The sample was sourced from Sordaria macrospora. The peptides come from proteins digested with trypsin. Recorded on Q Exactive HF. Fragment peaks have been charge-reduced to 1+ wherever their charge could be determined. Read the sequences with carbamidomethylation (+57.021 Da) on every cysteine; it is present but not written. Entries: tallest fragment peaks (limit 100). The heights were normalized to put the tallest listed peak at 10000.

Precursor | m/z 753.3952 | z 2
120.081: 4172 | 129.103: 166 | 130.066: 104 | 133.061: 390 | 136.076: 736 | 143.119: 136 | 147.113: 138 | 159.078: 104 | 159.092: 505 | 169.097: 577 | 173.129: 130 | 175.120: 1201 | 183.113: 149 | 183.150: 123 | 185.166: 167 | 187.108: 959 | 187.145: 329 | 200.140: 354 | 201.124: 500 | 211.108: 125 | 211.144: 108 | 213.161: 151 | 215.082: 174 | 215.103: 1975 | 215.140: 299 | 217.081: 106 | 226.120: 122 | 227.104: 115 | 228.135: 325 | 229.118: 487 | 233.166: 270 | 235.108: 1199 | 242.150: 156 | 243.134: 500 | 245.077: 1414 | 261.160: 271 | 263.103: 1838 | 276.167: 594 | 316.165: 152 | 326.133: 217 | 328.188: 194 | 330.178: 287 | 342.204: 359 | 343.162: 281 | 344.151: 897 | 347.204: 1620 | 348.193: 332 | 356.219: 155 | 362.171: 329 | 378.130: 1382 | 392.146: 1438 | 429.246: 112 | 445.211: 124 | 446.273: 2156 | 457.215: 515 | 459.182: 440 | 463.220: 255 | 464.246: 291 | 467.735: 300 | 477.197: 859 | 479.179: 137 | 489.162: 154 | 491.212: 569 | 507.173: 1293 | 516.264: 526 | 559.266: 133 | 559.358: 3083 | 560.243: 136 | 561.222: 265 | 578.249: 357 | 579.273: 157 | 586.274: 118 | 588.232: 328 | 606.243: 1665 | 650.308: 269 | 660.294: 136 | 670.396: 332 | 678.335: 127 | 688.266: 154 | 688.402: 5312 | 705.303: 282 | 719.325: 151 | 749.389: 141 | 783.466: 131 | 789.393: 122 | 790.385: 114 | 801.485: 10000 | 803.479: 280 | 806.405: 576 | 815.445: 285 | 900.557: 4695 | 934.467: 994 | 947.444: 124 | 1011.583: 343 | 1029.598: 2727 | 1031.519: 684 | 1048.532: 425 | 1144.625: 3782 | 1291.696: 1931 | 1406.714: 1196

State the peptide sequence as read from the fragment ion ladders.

The 2+ precursor ion, m/z 753.3952, has neutral mass 1504.776 Da.

y series from the C-terminal end, starting value H2O + H+ (19.018):
y1 175.120: +156.102 = R
y2 276.167: +101.047 = T
y3 347.204: +71.037 = A
y4 446.273: +99.069 = V
y5 559.358: +113.085 = L/I
y6 688.402: +129.044 = E
y7 801.485: +113.083 = L/I
y8 900.557: +99.072 = V
y9 1029.598: +129.041 = E
y10 1144.625: +115.027 = D
y11 1291.696: +147.071 = F
y12 1406.714: +115.018 = D
Subtract the last y ion from the whole peptide (MH+): 99.07 = V

b ions in order from the N-terminus, measured from a proton (1.007):
b2 215.103: +214.096 = a gap, perhaps D + V
b3 362.171: +147.068 = F
b4 477.197: +115.026 = D
b5 606.243: +129.046 = E
b? 947.444: +341.201 = an unassigned stretch

The peptide VDFDEVLEIVATR is the match, with a theoretical mass of 1504.777 Da. The mass differences alone cannot distinguish L from I.

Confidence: very high
Labelled peaks:
801.485: y7
688.402: y6
900.557: y8
120.081: immonium F
1144.625: y10
559.358: y5
1029.598: y9
446.273: y4
215.103: b2
1291.696: y11
263.103: int. DF
606.243: b5
347.204: y3
392.146: int. FDE
245.077: int. DE
378.130: int. DFD
507.173: int. DFDE
175.120: y1
235.108: int. DF-CO
1406.714: y12
187.108: a2
477.197: b4
276.167: y2
491.212: int. FDEV
201.124: int. EV-CO
243.134: int. LE
229.118: int. EV
342.204: int. EVL
578.249: a5
1011.583: y9-H2O
670.396: y6-H2O
362.171: b3
588.232: b5-H2O
215.140: int. LE-CO
330.178: y3-NH3
185.166: int. VL-CO
356.219: int. LEI
213.161: int. VL
211.108: int. EV-H2O
947.444: b8
429.246: y4-NH3
217.081: int. DE-CO